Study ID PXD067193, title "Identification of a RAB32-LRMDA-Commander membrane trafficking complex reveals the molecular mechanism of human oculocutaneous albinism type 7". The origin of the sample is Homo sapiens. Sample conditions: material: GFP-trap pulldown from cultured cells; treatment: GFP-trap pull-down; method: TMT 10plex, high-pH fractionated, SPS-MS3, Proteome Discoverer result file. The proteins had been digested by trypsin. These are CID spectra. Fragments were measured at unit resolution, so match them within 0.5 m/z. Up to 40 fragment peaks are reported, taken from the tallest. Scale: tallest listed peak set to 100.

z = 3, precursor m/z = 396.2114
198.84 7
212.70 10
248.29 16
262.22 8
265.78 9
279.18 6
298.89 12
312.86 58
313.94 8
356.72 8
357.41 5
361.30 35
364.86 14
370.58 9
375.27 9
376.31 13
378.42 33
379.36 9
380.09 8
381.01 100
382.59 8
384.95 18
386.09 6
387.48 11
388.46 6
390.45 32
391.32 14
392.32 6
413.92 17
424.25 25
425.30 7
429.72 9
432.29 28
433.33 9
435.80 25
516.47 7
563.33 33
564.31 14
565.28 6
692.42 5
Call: [TMT6plex]-GHAEMAVSR, 99%
Mods: a TMT 6/10/11-plex tag on the N-terminus; Explained intensity: 51%; Bond coverage: 6 of 8; Protein match: Uncharacterized protein KIAA0930 (KIAA0930, Q6ICG6); Protein's organism: Homo sapiens
Labelled peaks:
262.22: y_2
361.30: y_3
432.29: y_4
563.33: y_5
692.42: y_6
382.59: y_7^2
424.25: b_2
212.70: b_2^2
248.29: b_3^2
312.86: b_4^2
378.42: b_5^2
413.92: b_6^2
390.45: prec-H2O^3
425.30: b_2 M+1
433.33: y_4 M+1
564.31: y_5 M+1